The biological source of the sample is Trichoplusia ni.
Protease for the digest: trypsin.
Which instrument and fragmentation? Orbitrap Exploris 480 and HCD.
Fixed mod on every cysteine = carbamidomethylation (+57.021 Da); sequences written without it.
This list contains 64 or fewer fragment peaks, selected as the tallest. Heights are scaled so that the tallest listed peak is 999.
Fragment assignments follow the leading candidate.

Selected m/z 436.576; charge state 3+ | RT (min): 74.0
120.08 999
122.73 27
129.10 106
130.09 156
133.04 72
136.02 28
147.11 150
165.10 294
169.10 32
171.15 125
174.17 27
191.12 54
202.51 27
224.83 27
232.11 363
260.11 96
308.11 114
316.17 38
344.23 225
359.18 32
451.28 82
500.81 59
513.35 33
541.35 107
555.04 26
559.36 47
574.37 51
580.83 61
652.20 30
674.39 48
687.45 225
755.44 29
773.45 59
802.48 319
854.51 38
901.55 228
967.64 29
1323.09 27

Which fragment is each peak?
| m/z | ion |
|---|---|
| 147.11 | y1 +K |
| 574.37 | y5 |
| 687.45 | y6 +L |
| 344.23 | y6^2+ |
| 802.48 | y7 +D |
| 901.55 | y8 +V |
| 451.28 | y8^2+ |
| 500.81 | y9^2+ +V |
| 580.83 | y10^2+ +C |
| 308.11 | b2 +FC |
| 129.10 | y1-18 |
| 130.09 | y1-17 |
| 232.11 | CV-28 internal |
| 260.11 | CV internal |
| 359.18 | CVV internal |
| 120.08 | F immonium |
| 133.04 | C(cam) immonium |

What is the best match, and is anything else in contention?
FCVVDLRTGLK (99%)

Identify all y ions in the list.
y1, y5, y6, y7, y8, y9 and y10.

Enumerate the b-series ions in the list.
b2.